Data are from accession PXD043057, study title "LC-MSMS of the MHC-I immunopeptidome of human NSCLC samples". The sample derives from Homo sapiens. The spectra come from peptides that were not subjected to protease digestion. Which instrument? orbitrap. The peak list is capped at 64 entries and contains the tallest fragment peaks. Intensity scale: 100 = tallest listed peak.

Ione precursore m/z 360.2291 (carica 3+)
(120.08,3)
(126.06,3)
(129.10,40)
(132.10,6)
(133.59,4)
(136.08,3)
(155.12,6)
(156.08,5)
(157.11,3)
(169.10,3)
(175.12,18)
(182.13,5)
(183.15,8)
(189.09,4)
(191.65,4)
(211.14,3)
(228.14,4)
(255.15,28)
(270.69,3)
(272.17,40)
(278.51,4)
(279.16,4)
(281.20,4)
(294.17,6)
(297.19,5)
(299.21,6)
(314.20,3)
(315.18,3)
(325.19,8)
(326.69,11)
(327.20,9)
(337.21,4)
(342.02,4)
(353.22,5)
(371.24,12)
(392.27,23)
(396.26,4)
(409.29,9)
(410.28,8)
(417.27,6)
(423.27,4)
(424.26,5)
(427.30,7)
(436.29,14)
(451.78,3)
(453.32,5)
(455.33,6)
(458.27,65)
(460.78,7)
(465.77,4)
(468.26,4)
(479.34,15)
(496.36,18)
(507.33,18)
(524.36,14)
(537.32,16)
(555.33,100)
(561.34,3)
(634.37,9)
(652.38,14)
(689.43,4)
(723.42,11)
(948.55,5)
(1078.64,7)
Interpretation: KVKAPPSVPR [firm, 99%]
PTMs: none | Monoisotopic mass: 1077.6659 Da | Bond coverage: 7 of 9 | Protein: B-cell linker protein (BLNK, Q8WV28) | Protein positions: 40-49 | Species: Homo sapiens | Residues the ladder does not order: K1-K3
Assignments: 157.11 -> y1-H2O; 169.10 -> int AP; 175.12 -> y1; 211.14 -> b2-NH3; 255.15 -> y2-NH3; 272.17 -> y2; 297.19 -> int KAP; 299.21 -> int VKA; 326.69 -> y6²⁺; 371.24 -> y3; 396.26 -> int VKAP; 409.29 -> b4-H2O; 410.28 -> b4-NH3; 427.30 -> b4; 458.27 -> y4; 496.36 -> a5; 507.33 -> b5-NH3; 524.36 -> b5; 537.32 -> y5-H2O; 555.33 -> y5; 634.37 -> y6-H2O; 652.38 -> y6; 723.42 -> y7